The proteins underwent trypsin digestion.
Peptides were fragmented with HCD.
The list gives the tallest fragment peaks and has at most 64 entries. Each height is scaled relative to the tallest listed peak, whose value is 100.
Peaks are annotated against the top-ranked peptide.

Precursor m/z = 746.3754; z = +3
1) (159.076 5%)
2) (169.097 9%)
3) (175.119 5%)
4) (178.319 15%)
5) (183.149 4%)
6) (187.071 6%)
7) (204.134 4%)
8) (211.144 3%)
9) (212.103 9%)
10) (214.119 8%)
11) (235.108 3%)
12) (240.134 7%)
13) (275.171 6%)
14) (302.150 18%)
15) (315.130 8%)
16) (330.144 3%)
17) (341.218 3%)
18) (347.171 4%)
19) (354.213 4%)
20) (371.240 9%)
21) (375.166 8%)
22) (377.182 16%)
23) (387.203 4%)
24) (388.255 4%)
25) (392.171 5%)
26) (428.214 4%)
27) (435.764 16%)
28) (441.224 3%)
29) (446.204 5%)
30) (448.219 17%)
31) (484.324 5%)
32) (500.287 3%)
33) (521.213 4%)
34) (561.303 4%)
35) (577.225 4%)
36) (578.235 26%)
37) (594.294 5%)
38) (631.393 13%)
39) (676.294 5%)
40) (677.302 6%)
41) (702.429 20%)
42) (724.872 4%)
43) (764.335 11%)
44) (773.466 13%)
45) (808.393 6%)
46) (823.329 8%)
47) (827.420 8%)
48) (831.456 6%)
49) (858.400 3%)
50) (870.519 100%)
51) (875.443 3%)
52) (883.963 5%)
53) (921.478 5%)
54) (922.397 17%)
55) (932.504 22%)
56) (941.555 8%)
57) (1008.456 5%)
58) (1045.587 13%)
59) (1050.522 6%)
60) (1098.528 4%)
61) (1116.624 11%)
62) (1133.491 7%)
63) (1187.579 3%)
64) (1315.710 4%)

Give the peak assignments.
175.119 (y1 +R) | 371.240 (y3 +PV) | 484.324 (y4 +I) | 631.393 (y5 +F) | 702.429 (y6 +A) | 773.466 (y7 +A) | 870.519 (y8 +P) | 435.764 (y8 2+) | 941.555 (y9 +A) | 1315.710 (y12 +PNY) | 187.071 (b2 +AD) | 577.225 (b5 +FDQ) | 676.294 (b6 +V) | 823.329 (b7 +M(ox)) | 922.397 (b8 +V) | 1133.491 (b10 +PN) | 354.213 (y3-NH3) | 858.400 (b8-CH4SO) | 159.076 (a2) | 169.097 (AP internal) | 183.149 (IP-CO internal) | 211.144 (IP internal) | 212.103 (PN internal) | 235.108 (YA internal) | 240.134 (APA internal) | 375.166 (QVM(ox) internal) | 387.203 (PAAF internal) | 446.204 (PNYA internal) | 500.287 (PAAFI internal)

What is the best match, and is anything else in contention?
ADFDQVM(ox)VPNYAPAAFIPVR - confident, 99%

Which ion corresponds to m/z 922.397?
The ion at m/z 922.397 is b8, corresponding to the first 8 residues (ADFDQVMV), charge 1+.